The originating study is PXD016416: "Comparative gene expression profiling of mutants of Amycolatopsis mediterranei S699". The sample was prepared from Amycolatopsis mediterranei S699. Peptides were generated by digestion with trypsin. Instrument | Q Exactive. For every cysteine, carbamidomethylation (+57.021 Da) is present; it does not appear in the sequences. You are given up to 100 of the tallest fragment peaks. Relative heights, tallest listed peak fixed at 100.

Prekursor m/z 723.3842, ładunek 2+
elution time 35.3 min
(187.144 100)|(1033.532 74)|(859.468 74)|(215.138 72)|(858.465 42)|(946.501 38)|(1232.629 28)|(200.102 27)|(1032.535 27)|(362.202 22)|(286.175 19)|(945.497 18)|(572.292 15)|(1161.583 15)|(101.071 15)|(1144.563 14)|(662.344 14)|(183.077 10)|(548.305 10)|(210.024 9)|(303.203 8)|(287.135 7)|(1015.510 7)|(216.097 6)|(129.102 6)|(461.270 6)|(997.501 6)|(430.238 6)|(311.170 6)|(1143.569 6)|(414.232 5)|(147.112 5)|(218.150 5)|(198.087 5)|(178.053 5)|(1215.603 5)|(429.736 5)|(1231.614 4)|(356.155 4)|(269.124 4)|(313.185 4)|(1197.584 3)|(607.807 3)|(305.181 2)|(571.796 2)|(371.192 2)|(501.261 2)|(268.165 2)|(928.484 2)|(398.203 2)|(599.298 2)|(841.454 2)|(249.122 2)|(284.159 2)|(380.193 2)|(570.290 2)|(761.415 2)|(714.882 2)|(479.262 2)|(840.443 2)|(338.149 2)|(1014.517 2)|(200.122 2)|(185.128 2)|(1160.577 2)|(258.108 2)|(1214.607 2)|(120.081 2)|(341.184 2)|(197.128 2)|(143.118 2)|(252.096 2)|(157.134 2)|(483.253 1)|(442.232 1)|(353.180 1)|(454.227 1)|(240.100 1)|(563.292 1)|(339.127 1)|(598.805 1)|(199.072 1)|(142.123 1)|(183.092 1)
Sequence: TLAQSSPVNSVGSAK (prob. 99%)
Formula: C60H104N18O23
Calculated monoisotopic mass: 1444.7522 Da
Protein: Secreted protein (RAM_40730, A0A9R0P5C2)
Neutral mass: 1444.754 Da
Matched peaks:
| m/z | ion |
|---|---|
| 101.071 | immonium Q |
| 129.102 | y_1-H2O |
| 147.112 | y_1 |
| 157.134 | internal LA-CO |
| 185.128 | internal LA |
| 187.144 | a_2 |
| 197.128 | b_2-H2O |
| 198.087 | internal QS-H2O |
| 200.102 | internal AQ |
| 215.138 | b_2 |
| 216.097 | internal QS |
| 218.150 | y_2 |
| 268.165 | b_3-H2O |
| 269.124 | internal AQS-H2O |
| 284.159 | internal SPV |
| 286.175 | b_3 |
| 287.135 | internal AQS |
| 305.181 | y_3 |
| 311.170 | internal PVN |
| 313.185 | internal LAQ |
| 362.202 | y_4 |
| 371.192 | internal SSPV |
| 398.203 | internal SPVN |
| 414.232 | b_4 |
| 429.736 | y_9²⁺ |
| 461.270 | y_5 |
| 483.253 | b_5-H2O |
| 501.261 | b_5 |
| 548.305 | y_6 |
| 570.290 | b_6-H2O |
| 571.796 | y_12-H2O²⁺ |
| 607.807 | y_13-NH3²⁺ |
| 662.344 | y_7 |
| 761.415 | y_8 |
| 858.465 | y_9 |
| 945.497 | y_10 |
| 1014.517 | y_11-H2O |
| 1015.510 | y_11-NH3 |
| 1032.535 | y_11 |
| 1143.569 | y_12-NH3 |
| 1160.577 | y_12 |
| 1214.607 | y_13-NH3 |
| 1231.614 | y_13 |